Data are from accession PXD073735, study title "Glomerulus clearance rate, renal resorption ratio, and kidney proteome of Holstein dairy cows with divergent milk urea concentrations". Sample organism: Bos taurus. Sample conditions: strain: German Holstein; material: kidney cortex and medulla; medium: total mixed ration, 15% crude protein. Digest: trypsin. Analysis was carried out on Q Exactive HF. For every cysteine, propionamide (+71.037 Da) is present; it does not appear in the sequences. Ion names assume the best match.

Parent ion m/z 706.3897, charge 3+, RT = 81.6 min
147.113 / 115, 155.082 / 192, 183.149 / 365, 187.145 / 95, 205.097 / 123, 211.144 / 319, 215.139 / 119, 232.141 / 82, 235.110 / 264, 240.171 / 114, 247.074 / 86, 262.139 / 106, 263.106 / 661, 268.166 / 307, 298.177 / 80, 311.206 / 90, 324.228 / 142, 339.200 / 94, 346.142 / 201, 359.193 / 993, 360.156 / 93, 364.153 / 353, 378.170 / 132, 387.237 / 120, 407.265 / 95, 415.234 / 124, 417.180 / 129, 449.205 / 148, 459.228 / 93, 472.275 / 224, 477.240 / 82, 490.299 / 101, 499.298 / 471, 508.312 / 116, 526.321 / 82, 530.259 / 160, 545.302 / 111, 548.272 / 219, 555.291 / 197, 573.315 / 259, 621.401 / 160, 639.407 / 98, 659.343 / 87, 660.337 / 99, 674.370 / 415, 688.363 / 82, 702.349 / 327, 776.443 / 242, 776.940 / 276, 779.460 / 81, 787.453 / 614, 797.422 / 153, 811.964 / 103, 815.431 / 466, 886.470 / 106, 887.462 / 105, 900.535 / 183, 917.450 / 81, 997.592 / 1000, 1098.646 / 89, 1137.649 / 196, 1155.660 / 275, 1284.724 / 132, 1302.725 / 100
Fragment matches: y1 at 147.113; y2 at 262.139; y3 at 359.193; y4 at 472.275; y5 at 573.315; y6 at 674.370; y7 at 787.453; y8 at 900.535; y9 at 997.592; y9^2+ at 499.298; y10 at 1098.646; y11 at 1155.660; y12 at 1302.725; b2 at 263.106; b3 at 364.153; b4 at 477.240; b5 at 548.272; b7 at 702.349; b8 at 815.431; y9-H2O^2+ at 490.299; y11-H2O at 1137.649; y12-H2O at 1284.724; y15-H2O^2+ at 776.443; y15-NH3^2+ at 776.940; y16-H2O^2+ at 811.964; b3-H2O at 346.142; b4-H2O at 459.228; b5-H2O at 530.259; b8-H2O at 797.422; a2 at 235.110; int(PG) at 155.082; int(PL-CO) at 183.149; int(TI-CO) at 187.145; int(FG) at 205.097; int(PL) at 211.144; int(TI) at 215.139; int(PGL) at 268.166; int(PLL) at 324.228; int(IAPG) at 339.200; int(M[Dioxidation]TI-H2O) at 360.156; int(M[Dioxidation]TI) at 378.170; int(PGLF) at 415.234; int(M[Dioxidation]TIA) at 449.205; int(PLLTT) at 526.321; int(PLLTTL) at 639.407
Suggested sequence: VM[Dioxidation]TIAPGLFGTPLLTTLPDK
Reliability: 85%
Competing matches: something else (confidence 15%)
Mods: dioxidation on M2 | Chemical formula: C97H161N21O29S | Monoisotopic mass: 2116.1490 Da | Error: -0.8 ppm | Intensity explained: 85% | Bond coverage: 17 of 19 | Neutral mass: 2116.147 Da | Order not fixed by the main ion series: V1-M2, P6-G7